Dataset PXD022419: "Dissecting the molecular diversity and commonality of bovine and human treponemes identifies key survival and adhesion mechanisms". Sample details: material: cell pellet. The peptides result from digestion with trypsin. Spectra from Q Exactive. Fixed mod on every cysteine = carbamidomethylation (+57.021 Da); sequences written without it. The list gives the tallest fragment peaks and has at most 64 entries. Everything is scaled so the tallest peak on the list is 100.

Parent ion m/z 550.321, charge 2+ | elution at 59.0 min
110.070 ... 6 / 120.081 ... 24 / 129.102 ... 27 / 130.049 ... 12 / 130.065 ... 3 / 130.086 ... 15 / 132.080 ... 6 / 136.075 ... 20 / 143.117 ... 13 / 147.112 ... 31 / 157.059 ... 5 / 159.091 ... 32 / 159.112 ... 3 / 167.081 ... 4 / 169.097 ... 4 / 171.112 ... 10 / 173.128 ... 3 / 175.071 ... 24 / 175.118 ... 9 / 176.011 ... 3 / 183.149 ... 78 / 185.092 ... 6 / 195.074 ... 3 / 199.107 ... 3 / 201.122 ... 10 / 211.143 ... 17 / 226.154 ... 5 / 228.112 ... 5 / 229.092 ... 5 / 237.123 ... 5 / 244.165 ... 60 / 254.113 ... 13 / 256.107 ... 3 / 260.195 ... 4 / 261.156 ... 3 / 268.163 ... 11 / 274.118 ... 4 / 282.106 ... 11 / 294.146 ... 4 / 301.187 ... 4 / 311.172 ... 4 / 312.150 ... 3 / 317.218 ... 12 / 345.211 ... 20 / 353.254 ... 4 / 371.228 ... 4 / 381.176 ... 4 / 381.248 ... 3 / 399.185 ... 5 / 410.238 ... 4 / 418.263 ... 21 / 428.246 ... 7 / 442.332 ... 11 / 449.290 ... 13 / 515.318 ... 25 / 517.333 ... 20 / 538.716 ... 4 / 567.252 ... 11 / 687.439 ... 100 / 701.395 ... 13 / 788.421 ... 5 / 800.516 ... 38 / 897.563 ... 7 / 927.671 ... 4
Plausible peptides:
1) DSPIGIVTGIK [99%]
Modified residues: none; Chemical formula: C49H86N12O16; Calculated monoisotopic mass: 1098.6285 Da; Matched intensity: 40%; Backbone bonds with an ion: 8 of 10; Protein: Cell shape-determining protein MreC (HMPREF9195_02180, A0AA87NPM3); Neutral mass: 1098.627 Da; Order taken from the database: D1-S2, G5-I6
Peak identities: 687.439 (y7) | 800.516 (y8) | 147.112 (y1) | 129.102 (y1-18) | 175.071 (a2) | 418.263 (y4) | 517.333 (y5) | 130.086 (y1-17) | 449.290 (y9^2+) | 317.218 (y3) | 282.106 (b3-18) | 268.163 (int(PIG)) | 897.563 (y9) | 260.195 (y2) | 371.228 (int(GIVT)) | 381.248 (int(PIGI))